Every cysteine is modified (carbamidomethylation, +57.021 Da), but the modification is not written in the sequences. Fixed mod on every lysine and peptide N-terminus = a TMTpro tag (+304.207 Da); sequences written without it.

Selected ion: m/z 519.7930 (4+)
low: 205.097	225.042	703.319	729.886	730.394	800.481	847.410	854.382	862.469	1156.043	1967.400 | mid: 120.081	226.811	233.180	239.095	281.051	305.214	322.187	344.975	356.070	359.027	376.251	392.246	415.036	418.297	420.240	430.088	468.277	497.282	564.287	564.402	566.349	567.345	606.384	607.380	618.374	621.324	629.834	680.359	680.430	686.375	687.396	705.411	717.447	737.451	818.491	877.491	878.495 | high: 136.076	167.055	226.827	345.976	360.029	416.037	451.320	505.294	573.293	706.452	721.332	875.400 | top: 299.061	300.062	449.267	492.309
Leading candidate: AELSLIGTSHFIDGRR, 90%
Modified residues: only the fixed ones
Chemical formula: C85[13C]7H151N25[15N]2O27
Monoisotopic mass: 2075.1448 Da
Precursor error: -0.9 ppm
Matched intensity: 15%
Backbone bonds with an ion: 6 of 15
Observed mass: 2075.143 Da
Stretches of unproven order: G7-R16
Fragment annotation:
573.293: y10++
505.294: b2+
629.834: y11++
120.081: imm. F
705.411: b4+
687.396: b4-H2O+
305.214: tag ion
618.374: b3+
376.251: b1+
686.375: y12++
564.287: y10-H2O++
621.324: y11-NH3++
818.491: b5+
730.394: y13++ isotope
729.886: y13++
800.481: b5-H2O+

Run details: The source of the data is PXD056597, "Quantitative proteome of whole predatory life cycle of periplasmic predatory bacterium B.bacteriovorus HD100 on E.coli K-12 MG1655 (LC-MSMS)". Material from Bdellovibrio bacteriovorus HD100 was analysed. Cell pellets boiled in SDS/DTT, SP3 cleanup, trypsin digestion, TMTpro 18-plex labelling with pooled reference, high-pH reversed-phase prefractionation into 9 pools, nano-LC C18 DDA on Orbitrap with HCD. Proteolysis was carried out with trypsin. Instrument: Orbitrap Fusion Lumos.